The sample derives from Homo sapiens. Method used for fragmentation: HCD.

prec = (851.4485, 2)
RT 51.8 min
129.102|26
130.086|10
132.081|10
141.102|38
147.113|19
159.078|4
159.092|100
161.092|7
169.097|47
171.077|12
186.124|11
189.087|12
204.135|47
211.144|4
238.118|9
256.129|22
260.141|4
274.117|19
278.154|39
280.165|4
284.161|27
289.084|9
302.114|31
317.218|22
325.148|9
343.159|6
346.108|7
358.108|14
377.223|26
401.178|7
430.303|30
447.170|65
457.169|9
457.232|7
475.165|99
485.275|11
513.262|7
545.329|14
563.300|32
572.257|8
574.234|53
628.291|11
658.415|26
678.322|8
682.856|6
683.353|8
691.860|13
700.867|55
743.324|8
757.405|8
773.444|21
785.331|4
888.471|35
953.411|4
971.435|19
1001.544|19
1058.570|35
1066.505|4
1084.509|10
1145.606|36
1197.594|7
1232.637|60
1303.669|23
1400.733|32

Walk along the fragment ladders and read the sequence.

For precursor m/z 851.4485 and charge 2+: neutral mass 1700.882 Da.

y-ion ladder, read starting at the C-terminus, from H2O plus a proton (19.018):
y1 147.113: +128.095 = K
y2 204.135: +57.022 = G
y3 317.218: +113.083 = L/I
y4 430.303: +113.085 = L/I
y5 545.329: +115.026 = D
y6 658.415: +113.086 = L/I
y7 773.444: +115.029 = D
y8 888.471: +115.027 = D
y9 1001.544: +113.073 = L/I
y10 1058.570: +57.026 = G
y11 1145.606: +87.036 = S
y12 1232.637: +87.031 = S
y13 1303.669: +71.032 = A
y14 1400.733: +97.064 = P
Gap from the last y ion to MH+: 301.16 = a gap, not read here

Putting the steps together: <301.16>PASSGLDDLDLLGK. This is not a full sequence. I and L are not distinguished.

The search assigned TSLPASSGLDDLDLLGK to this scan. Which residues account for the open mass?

301.16 Da is TSL, whose residues add up to 301.164.
Calculated mass 1700.883 Da; observed 1700.882 Da.

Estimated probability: 0.99
Peak annotations: 1232.637: y12 | 700.867: y14++ | 169.097: int PA | 204.135: y2 | 141.102: int PA-CO | 1145.606: y11 | 888.471: y8 | 1058.570: y10 | 1400.733: y14 | 430.303: y4 | 284.161: b3-H2O | 129.102: y1-H2O | 658.415: y6 | 1303.669: y13 | 317.218: y3 | 256.129: int PAS | 773.444: y7 | 1001.544: y9 | 147.113: y1 | 545.329: y5 | 691.860: y14-H2O++ | 189.087: b2 | 171.077: b2-H2O | 186.124: y2-H2O | 130.086: y1-NH3 | 238.118: int PAS-H2O | 757.405: y15++ | 457.232: int LDDL | 161.092: a2 | 343.159: int PASS | 211.144: int LP | 159.078: int AS